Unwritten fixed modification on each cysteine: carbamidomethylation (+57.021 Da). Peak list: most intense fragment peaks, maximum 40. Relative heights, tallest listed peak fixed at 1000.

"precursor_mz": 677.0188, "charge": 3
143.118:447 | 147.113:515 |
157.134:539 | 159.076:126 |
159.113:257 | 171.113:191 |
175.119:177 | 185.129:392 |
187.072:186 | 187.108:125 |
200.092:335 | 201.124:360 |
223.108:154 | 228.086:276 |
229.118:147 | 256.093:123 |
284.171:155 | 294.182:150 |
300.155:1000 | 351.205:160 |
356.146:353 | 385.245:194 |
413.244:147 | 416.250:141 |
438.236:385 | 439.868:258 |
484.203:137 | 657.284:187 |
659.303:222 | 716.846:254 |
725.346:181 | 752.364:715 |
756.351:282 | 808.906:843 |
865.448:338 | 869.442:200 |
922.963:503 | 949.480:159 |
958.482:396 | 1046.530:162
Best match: LADILAHRGDLESAESGFK
Probability: 0.99
Formula: C88H141N25O30 | Calculated monoisotopic mass: 2028.0276 Da | Precursor error: +3.4 ppm | Backbone bonds with an ion: 11 of 18 | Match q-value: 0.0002 | Protein: TPR_REGION domain-containing protein (ddl-3, Q9XW00) | Residues: 183-201 | Species: Caenorhabditis elegans | Neutral mass: 2028.035 Da
Peak assignments: 300.155 is b3, 808.906 is y15++, 752.364 is y14++, 157.134 is a2, 147.113 is y1, 922.963 is y17++, 958.482 is y18++, 185.129 is b2, 438.236 is y4, 201.124 is internal DI-CO, 865.448 is y16++, 716.846 is y13++, 385.245 is a4, 187.072 is internal AD, 725.346 is y7, 351.205 is y3, 294.182 is y2, 229.118 is internal DI, 413.244 is b4, 159.076 is internal SA

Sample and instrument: Organisms in this study: Caenorhabditis elegans and Homo sapiens. Digestion of the proteins employed trypsin. Run on Q Exactive HF, fragmented with HCD.